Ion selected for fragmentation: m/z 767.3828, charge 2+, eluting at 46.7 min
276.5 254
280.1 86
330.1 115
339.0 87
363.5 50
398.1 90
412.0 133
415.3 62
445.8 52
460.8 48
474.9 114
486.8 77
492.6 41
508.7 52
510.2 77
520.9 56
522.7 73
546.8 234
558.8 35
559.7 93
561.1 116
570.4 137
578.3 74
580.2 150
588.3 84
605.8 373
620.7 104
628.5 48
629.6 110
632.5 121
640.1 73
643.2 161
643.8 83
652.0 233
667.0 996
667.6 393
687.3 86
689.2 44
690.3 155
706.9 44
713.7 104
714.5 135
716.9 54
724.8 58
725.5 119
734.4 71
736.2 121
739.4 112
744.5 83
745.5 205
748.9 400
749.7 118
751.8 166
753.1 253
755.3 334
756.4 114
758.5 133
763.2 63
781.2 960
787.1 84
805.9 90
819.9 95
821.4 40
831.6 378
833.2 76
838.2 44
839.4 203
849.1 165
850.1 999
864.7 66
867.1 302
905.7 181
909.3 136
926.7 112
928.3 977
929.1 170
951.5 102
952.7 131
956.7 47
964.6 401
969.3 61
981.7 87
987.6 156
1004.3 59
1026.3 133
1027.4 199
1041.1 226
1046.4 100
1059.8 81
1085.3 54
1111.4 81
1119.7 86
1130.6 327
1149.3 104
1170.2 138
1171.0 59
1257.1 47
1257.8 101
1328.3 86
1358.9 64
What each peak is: y5 (667.0); y7 (928.3); y6 (781.2); b7 (867.1); b6 (753.1); y7+i (929.1); y9 (1170.2); prec-18(2+) (758.5); b9 (1111.4); a5 (578.3); y6-18 (763.2); y9+i (1171.0)
Plausible peptides: {"YLSEIFNPFM[Oxidation]TR": 0.99}
Error: +11.5 ppm
Matched intensity: 26%
Bond coverage: 5 of 11
Organism: Trichococcus patagoniensis
Residues the ladder does not order: Y1-S3, E4-I5, P8-F9, M10-R12

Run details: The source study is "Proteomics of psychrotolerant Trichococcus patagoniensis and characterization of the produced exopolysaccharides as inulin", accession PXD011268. Taxon: Trichococcus patagoniensis. Recorded for this sample: strain: DSM 18806T; material: cells; treatment: growth at 0 °C; extract: French press lysate, in-gel tryptic digest; fraction: gel slice b. The proteins underwent trypsin digestion. Instrument: LTQ Orbitrap (fragmentation by CID). The fragment scans are low resolution (about ±0.5 m/z).